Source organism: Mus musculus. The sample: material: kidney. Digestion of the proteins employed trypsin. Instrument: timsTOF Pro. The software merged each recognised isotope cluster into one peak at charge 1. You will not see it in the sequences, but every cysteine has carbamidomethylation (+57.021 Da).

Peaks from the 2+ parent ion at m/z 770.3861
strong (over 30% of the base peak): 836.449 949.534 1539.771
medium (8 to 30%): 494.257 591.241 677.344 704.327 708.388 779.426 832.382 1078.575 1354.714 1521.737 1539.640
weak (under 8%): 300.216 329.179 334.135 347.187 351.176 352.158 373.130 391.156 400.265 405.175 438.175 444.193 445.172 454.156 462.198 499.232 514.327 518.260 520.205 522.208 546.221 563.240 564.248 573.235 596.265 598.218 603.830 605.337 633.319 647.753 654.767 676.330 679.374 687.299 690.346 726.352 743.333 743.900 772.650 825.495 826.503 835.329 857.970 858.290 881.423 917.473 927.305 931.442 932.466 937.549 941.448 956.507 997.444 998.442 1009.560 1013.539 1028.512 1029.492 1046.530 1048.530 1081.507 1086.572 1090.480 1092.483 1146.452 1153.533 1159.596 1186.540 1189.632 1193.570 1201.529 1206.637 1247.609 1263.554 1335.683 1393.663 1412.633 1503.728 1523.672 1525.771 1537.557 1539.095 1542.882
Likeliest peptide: ADFQELGAK(hib)FEAK, probable, 90%
PTMs: hydroxyisobutyrylation on K9 | Chemical formula: C70H106N16O23 | Monoisotopic mass: 1538.7617 Da | Precursor error: -2.6 ppm | Bond coverage: 10 of 12 | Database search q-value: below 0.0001 | Source protein: Multimerin-2 (Mmrn2, A6H6E2) | Protein positions: 284-296 | Residues the ladder does not order: A1-D2, E11-A12
Peak labels: 329.179 y3-H2O, 334.135 b3, 347.187 y3, 405.175 internal FQE, 444.193 b4-H2O, 445.172 b4-NH3, 462.198 b4, 494.257 y4, 518.260 internal FQEL, 520.205 internal DFQE, 573.235 b5-H2O, 591.241 b5, 603.830 y10^2, 676.330 a6, 677.344 y11^2, 687.299 b6-NH3, 704.327 b6, 708.388 y5, 726.352 y12-NH3^2, 743.333 b7-H2O, 779.426 y6, 832.382 b8, 836.449 y7, 949.534 y8, 1028.512 b9-H2O, 1029.492 b9-NH3, 1046.530 b9, 1078.575 y9, 1189.632 y10-NH3, 1193.570 b10, 1206.637 y10, 1335.683 y11-H2O, 1393.663 b12, 1539.771 precursor